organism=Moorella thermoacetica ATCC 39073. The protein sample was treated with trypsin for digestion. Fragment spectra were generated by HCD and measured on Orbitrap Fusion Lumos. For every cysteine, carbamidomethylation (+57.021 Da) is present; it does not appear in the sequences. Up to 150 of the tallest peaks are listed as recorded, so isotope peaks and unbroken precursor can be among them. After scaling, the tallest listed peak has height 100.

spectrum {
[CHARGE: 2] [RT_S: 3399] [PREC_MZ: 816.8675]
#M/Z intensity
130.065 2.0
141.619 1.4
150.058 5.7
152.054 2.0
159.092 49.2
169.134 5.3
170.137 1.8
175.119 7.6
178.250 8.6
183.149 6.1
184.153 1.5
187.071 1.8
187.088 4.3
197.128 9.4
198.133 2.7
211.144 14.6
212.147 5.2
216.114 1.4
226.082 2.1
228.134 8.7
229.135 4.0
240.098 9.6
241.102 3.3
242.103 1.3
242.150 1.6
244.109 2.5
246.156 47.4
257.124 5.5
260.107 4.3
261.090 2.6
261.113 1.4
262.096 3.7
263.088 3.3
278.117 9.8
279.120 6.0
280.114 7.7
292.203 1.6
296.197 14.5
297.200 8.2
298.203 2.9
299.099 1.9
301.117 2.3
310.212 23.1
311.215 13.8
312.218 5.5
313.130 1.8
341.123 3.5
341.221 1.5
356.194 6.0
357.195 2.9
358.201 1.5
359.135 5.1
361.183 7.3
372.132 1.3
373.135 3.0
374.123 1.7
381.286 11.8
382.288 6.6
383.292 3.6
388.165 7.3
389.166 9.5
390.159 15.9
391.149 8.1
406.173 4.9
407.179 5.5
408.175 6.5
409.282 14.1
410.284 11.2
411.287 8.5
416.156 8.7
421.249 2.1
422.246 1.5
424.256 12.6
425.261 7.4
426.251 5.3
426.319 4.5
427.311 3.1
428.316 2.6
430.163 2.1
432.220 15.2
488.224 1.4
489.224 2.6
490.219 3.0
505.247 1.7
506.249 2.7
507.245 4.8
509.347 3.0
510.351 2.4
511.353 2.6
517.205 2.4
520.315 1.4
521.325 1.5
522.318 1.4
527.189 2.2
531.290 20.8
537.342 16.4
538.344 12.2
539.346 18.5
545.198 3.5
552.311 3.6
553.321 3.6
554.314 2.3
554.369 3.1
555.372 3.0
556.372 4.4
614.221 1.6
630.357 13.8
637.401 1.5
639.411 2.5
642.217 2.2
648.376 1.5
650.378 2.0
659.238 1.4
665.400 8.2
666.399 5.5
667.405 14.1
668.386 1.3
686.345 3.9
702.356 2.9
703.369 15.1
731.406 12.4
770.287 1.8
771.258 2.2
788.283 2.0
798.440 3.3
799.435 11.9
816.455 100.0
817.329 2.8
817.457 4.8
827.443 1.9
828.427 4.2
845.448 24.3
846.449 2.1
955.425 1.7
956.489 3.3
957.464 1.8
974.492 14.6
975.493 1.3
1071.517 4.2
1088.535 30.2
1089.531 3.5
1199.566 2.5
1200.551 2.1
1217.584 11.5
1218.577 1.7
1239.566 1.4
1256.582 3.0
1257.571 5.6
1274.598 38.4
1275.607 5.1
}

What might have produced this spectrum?
DGWGENENTVVADAR (prob. 99%)

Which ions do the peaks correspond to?
159.09: imm(W) | 246.16: y2 | 1274.60: y12 | 1088.54: y10 | 845.45: y8 | 531.29: y5 | 432.22: y4 | 974.49: y9 | 630.36: y6 | 731.41: y7 | 1217.58: y11 | 416.16: b4 | 175.12: y1 | 388.17: a4 | 361.18: y3 | 1257.57: y12-NH3 | 359.14: b3 | 1275.61: y12 M+1 | 828.43: y8-NH3 | 1071.52: y10-NH3 | 545.20: b5 | 1089.53: y10 M+1 | 341.12: b3-H2O | 956.49: y9-H2O | 373.14: internal-ENE | 1256.58: y12-H2O | 244.11: internal-GW | 1199.57: y11-H2O | 517.21: a5 | 301.12: internal-GEN | 527.19: b5-H2O | 642.22: b6-NH3 | 771.26: b7-NH3 | 846.45: y8 M+1 | 1200.55: y11-NH3 | 788.28: b7 | 827.44: y8-H2O | 957.46: y9-NH3 | 187.07: internal-GE | 1218.58: y11 M+1 | 216.11: internal-GW-CO | 659.24: b6 | 975.49: y9 M+1

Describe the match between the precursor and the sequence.
m/z calculated: 816.8661. Resulting error: +1.8 ppm.

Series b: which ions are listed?
b3, b4, b5, b6 and b7.

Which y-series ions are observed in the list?
y1, y2, y3, y4, y5, y6, y7, y8, y9, y10, y11 and y12.